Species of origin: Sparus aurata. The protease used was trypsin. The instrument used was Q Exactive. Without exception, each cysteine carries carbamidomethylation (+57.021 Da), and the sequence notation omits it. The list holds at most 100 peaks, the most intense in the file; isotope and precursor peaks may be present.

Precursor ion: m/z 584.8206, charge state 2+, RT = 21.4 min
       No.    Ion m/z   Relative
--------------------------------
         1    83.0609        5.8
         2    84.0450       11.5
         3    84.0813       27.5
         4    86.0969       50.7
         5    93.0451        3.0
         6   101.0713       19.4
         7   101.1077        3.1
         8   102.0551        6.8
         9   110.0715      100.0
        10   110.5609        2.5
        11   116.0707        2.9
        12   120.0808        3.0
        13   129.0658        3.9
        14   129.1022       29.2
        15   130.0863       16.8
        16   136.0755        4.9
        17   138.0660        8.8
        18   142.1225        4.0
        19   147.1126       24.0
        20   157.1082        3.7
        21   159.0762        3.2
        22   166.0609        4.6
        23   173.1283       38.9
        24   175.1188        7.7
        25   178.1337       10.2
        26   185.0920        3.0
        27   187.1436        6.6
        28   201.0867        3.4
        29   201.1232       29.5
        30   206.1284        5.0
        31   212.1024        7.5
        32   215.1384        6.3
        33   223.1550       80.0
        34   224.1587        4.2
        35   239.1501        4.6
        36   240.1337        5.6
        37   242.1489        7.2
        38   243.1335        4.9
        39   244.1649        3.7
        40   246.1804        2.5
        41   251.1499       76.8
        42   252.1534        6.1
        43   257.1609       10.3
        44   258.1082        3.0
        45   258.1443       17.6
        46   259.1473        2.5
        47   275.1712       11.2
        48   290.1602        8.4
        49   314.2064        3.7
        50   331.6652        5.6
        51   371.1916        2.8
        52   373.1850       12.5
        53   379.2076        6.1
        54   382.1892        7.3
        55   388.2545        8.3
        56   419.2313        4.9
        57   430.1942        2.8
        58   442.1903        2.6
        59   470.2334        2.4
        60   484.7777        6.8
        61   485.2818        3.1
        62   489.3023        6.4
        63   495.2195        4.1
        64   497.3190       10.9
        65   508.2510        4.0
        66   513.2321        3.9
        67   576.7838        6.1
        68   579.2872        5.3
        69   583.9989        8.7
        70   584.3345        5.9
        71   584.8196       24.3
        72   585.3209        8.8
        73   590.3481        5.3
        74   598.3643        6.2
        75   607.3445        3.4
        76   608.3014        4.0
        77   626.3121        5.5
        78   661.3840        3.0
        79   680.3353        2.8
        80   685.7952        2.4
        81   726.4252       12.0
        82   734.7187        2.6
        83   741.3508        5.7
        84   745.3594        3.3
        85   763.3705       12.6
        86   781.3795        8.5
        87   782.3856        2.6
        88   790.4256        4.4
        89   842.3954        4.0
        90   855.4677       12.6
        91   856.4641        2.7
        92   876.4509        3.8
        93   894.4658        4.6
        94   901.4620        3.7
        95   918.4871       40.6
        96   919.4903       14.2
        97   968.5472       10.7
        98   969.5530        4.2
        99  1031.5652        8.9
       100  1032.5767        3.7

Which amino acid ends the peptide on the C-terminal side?
Lysine (K).

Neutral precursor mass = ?
Evaluating 2 × (m/z − 1.00728) gives 1167.627 Da.

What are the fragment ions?
* 110.0715 = imm H
* 223.1550 = a2
* 251.1499 = b2
* 86.0969 = imm L/I
* 918.4871 = y9
* 129.1022 = y1-H2O
* 84.0813 = imm K-NH3
* 584.8196 = p 2+
* 147.1126 = y1
* 101.0713 = imm Q
* 258.1443 = y2-NH3
* 130.0863 = y1-NH3
* 919.4903 = y9 M+1
* 763.3705 = b8-H2O
* 84.0450 = imm E-H2O
* 275.1712 = y2
* 257.1609 = y2-H2O
* 1031.5652 = y10
* 585.3209 = p 2+ M+1
* 781.3795 = b8
* 290.1602 = b3-H2O
* 388.2545 = y3
* 382.1892 = b8-H2O 2+
* 242.1489 = int(LQ)
* 102.0551 = imm E
* 187.1436 = int(TL-CO)
* 489.3023 = y4
* 215.1384 = int(TL)
* 379.2076 = b4
* 252.1534 = b2 M+1
* 331.6652 = b7-H2O 2+
* 579.2872 = b6
* 590.3481 = y5
* 894.4658 = b9
* 790.4256 = y7
* 224.1587 = a2 M+1
* 508.2510 = b5
* 129.0658 = int(GA)
* 876.4509 = b9-H2O
* 901.4620 = y9-NH3
* 1032.5767 = y10 M+1
* 201.0867 = int(AE)
* 101.1077 = imm K
* 661.3840 = y6
* 258.1082 = int(GAE)
* 680.3353 = b7
* 371.1916 = int(LGAE)
* 782.3856 = b8 M+1
* 259.1473 = y2-NH3 M+1

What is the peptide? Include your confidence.
* HLGAEATTLQK | very strong, 99%

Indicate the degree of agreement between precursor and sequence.
The calculated m/z equals 584.8197; accordingly, the error equals +1.6 ppm.

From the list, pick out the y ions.
y1, y2, y3, y4, y5, y6, y7, y9 and y10.